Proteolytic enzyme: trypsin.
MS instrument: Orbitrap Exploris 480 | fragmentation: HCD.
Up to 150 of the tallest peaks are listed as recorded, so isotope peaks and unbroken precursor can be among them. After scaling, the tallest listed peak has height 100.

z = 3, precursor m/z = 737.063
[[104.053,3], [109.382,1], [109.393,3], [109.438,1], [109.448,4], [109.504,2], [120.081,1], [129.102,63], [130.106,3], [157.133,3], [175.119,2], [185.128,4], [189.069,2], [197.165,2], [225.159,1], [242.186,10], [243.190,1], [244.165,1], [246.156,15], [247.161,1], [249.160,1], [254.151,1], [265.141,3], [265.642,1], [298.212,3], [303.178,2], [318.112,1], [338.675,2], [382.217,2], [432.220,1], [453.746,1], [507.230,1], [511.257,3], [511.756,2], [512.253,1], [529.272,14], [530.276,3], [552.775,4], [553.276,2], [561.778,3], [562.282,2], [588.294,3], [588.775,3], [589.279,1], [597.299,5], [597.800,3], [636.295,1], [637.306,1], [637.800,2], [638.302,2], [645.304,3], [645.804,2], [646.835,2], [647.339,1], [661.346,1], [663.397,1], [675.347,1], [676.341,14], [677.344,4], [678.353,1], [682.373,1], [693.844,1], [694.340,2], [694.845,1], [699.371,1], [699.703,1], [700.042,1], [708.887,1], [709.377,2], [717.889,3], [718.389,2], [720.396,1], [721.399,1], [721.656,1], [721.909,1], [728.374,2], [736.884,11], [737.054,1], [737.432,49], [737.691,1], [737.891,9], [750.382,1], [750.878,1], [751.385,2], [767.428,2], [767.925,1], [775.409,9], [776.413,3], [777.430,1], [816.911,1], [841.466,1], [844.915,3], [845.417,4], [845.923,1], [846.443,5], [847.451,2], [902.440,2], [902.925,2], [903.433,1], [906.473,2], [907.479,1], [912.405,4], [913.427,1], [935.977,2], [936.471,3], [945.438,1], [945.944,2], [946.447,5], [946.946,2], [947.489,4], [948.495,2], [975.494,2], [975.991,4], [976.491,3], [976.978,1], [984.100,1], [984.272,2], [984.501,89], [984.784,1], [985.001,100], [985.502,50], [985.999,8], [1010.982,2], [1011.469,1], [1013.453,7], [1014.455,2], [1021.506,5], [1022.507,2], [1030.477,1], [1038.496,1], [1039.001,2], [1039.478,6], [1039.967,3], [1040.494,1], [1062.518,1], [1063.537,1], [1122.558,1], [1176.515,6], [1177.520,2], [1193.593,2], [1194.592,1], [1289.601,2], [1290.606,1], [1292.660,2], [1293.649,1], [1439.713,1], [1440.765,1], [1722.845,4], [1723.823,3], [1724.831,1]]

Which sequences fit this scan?
LKPGARPLAGGEDTAVFPADAR 99%

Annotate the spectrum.
175.12 is y1 +R, 246.16 is y2 +A, 432.22 is y4 +AD, 529.27 is y5 +P, 265.14 is y5(2+), 676.34 is y6 +F, 338.68 is y6(2+), 775.41 is y7 +V, 846.44 is y8 +A, 947.49 is y9 +T, 1062.52 is y10 +D, 935.98 is y19(2+), 984.50 is y20(2+) +P, 699.37 is y21(3+) +K, 242.19 is b2 +LK, 682.37 is b14(2+), 717.89 is b15(2+) +A, 767.43 is b16(2+) +V, 511.26 is y5-H2O, 975.49 is y20-H2O(2+), 975.99 is y20-NH3(2+), 225.16 is b2-NH3, 708.89 is b15-H2O(2+), 709.38 is b15-NH3(2+), 157.13 is internal LA-CO, 185.13 is internal LA, 382.22 is internal PGAR, 120.08 is imm. F, 243.19 is b2 iso1, 247.16 is y2 iso1, 265.64 is y5(2+) iso1, 530.28 is y5 iso1, 677.34 is y6 iso1, 678.35 is y6 iso2, 699.70 is y21(3+) iso1, 700.04 is y21(3+) iso2, 718.39 is b15(2+) iso1, 767.93 is b16(2+) iso1, 776.41 is y7 iso1, 847.45 is y8 iso1, 948.50 is y9 iso1, 976.49 is y20-NH3(2+) iso1, 985.00 is y20(2+) iso1, 985.50 is y20(2+) iso2, 986.00 is y20(2+) iso3